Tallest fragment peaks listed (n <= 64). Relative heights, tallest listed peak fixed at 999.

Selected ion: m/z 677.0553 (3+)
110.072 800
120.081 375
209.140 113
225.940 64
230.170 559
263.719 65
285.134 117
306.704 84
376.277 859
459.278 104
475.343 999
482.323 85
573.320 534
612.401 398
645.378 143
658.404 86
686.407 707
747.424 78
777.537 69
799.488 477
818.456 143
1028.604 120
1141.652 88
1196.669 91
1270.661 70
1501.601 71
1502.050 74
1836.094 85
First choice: (tmt)-TQNILLDNEFHVK(tmt)
Match probability: 99%
Chemical formula: C86[13C]8H151N21[15N]2O26
Calculated mass: 2028.1410 Da
Precursor mass error: +1.5 ppm
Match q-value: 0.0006
Observed mass: 2028.144 Da
What each peak is:
- 376.277: y1
- 475.343: y2
- 612.401: y3
- 306.704: y3²⁺
- 459.278: b2
- 573.320: b3
- 686.407: b4
- 799.488: b5
- 1141.652: b8
- 285.134: int(FH)
- 110.072: imm H
- 120.081: imm F
- 230.170: intact tag

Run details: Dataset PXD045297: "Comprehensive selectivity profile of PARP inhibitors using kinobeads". Sample origin: Homo sapiens. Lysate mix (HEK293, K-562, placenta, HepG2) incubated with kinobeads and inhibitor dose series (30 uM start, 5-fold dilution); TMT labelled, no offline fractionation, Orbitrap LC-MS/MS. Sample conditions: material: lysate mix of HEK293, K-562, HepG2 cells and placenta; method: kinobeads pull-down, TMT labelled. The digestion used trypsin.